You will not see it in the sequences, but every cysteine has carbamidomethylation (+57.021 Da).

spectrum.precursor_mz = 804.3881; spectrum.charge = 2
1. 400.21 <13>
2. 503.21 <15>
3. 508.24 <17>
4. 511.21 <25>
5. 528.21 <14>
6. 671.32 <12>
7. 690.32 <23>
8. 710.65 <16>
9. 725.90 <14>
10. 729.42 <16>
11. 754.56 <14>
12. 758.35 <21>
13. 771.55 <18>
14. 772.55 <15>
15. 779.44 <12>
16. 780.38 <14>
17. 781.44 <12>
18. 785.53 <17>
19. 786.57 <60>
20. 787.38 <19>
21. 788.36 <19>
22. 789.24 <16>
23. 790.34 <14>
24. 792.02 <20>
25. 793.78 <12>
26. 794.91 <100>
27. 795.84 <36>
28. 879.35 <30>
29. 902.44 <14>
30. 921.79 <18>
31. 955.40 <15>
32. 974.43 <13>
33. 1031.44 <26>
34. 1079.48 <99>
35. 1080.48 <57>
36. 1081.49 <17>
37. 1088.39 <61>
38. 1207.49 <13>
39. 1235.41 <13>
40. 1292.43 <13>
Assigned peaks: {"y(8)": 879.35, "b(7)": 729.42, "prec-H2O^2+": 794.91}
Best match: SNVTDLVSQM(+15.99)DPTGK (confidence 0.45) / DGNIQPM(+15.99)GGTGFLQR with an M+1 precursor (confidence 0.05)

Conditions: Sample from Magallana gigas. Experimental condition: material: gill mitochondria; extract: phosphoprotein-enriched mitochondrial proteins. The proteins had been digested by trypsin. Fragment tolerance: 0.5 m/z.